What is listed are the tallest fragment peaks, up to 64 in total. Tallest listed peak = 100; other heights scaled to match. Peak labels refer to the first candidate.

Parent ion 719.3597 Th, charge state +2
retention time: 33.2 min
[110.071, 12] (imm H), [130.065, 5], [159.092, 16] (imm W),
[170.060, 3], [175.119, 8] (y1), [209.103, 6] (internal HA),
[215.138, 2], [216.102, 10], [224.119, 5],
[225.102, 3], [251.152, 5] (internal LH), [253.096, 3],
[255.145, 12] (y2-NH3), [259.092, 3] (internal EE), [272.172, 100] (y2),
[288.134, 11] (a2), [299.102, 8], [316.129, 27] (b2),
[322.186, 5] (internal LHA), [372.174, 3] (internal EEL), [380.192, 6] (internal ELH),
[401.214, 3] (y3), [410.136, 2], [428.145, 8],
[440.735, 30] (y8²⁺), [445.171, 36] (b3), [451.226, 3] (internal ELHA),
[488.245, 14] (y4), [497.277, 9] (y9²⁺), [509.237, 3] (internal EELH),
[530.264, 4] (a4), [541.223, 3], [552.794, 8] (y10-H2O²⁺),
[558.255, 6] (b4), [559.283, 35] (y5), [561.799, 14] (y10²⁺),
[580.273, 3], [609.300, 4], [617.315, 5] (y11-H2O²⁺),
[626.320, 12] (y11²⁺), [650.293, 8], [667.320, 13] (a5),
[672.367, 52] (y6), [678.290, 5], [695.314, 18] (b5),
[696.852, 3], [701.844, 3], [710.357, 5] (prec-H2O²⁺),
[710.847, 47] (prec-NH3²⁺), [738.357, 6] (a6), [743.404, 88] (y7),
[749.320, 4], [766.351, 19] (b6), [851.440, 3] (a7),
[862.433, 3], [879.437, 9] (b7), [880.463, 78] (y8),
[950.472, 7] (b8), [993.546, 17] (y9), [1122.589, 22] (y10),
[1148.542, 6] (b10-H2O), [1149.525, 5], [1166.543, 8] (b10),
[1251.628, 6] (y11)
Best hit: WEELHALASEPR (confidence 99%)
Modifications: none
Calculated monoisotopic mass: 1436.7048 Da
Backbone bonds with an ion: 11 of 11
Precursor neutral mass: 1436.705 Da
Order not shown by the fragments: none

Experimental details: The sample: run type: standard. Peptide fragmentation: HCD. The peptides are synthetic standards.